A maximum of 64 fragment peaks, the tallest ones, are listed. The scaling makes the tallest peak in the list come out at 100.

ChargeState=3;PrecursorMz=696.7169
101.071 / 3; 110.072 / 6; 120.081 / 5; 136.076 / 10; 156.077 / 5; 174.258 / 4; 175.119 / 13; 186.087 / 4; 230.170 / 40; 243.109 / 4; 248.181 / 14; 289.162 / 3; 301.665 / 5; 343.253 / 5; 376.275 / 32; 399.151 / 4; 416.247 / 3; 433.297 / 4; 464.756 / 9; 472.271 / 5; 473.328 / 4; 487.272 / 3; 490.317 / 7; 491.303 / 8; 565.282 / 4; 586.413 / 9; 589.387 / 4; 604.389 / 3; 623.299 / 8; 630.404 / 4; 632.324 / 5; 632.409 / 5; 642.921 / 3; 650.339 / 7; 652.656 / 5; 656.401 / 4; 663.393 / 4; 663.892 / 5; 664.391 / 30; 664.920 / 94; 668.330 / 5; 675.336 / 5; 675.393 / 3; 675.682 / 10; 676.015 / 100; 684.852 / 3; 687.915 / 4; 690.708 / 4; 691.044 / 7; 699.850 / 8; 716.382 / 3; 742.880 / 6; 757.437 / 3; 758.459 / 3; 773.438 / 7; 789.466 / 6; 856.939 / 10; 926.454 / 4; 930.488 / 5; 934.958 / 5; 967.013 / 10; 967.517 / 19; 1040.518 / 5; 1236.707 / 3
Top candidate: [+229.1629]-LNAERDELEGQLDK[+229.1629]
Assignment confidence: very strong
Calculated monoisotopic mass: 2087.1264 Da; Precursor error: +1.2 ppm; Bonds covered: 7 of 13; Observed mass: 2087.129 Da; Order not shown by the fragments: N2-E4, R5-D6, E7-E9, G10-Q11
Peak identities:
- y1, 376.275
- y2, 491.303
- y3, 604.389
- y5, 789.466
- y10 2+, 716.382
- b1, 343.253
- b6 2+, 464.756
- b9 2+, 650.339
- b11 2+, 742.880
- b13 2+, 856.939
- b7-NH3, 1040.518
- precursor-H2O 3+, 690.708
- precursor-NH3 3+, 691.044
- Q immonium, 101.071
- whole tag, 230.170

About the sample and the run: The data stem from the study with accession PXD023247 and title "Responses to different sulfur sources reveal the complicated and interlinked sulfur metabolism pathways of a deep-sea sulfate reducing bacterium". Source species: Oceanidesulfovibrio marinus. Recorded for this sample: run type: fraction series; strain: CS1; material: cells. Peptides were produced with trypsin as the protease. The measurements used Q Exactive Plus as the mass spectrometer and HCD for fragmentation.